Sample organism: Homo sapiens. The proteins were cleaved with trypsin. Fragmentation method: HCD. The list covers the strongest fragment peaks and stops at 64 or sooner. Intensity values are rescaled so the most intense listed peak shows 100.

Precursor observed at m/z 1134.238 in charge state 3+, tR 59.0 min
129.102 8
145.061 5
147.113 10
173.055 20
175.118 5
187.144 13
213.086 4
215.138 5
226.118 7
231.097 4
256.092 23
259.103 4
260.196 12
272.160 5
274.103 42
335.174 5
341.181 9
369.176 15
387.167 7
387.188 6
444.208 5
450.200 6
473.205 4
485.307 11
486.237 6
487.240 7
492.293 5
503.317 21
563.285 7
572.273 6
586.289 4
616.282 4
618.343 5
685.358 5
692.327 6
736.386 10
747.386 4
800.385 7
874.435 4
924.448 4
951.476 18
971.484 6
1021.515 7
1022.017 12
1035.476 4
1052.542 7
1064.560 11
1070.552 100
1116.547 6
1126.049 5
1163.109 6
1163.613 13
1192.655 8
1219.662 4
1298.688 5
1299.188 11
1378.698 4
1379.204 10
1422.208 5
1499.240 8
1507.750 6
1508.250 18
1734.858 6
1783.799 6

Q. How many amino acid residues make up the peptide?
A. Number of residues: 32.

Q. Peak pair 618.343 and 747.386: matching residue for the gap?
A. Peak-to-peak difference 129.043; matches glutamate (E), residue mass 129.043.

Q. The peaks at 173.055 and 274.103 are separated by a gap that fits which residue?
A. The gap comes to 101.048. The residue that fits is threonine (T), residue mass 101.048.

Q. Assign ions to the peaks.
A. 129.102 (y1-H2O), 145.061 (a1), 147.113 (y1), 173.055 (b1), 215.138 (y4-NH3++), 256.092 (b2-H2O), 259.103 (int. GNS), 260.196 (y2), 272.160 (int. TIG), 274.103 (b2), 369.176 (b3-H2O), 387.188 (b3), 444.208 (b4), 485.307 (y5-H2O), 503.317 (y5), 618.343 (y6), 747.386 (y7), 951.476 (y9), 1021.515 (y19++), 1022.017 (y19++ M+1), 1064.560 (y10), 1163.109 (y22++), 1163.613 (y22++ M+1), 1192.655 (y11), 1219.662 (y23++), 1298.688 (y25++), 1299.188 (y25++ M+1), 1378.698 (y26++), 1379.204 (y26++ M+1), 1422.208 (y27++), 1499.240 (y29-NH3++), 1507.750 (y29++), 1508.250 (y29++ M+1), 1734.858 (y16)

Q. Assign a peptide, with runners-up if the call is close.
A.
#1 [+43.0058]-Q[+0.9840]TIGNSC[+57.0215]GTIGLIHAVANNQDKLGFEDGSVLK (0.99)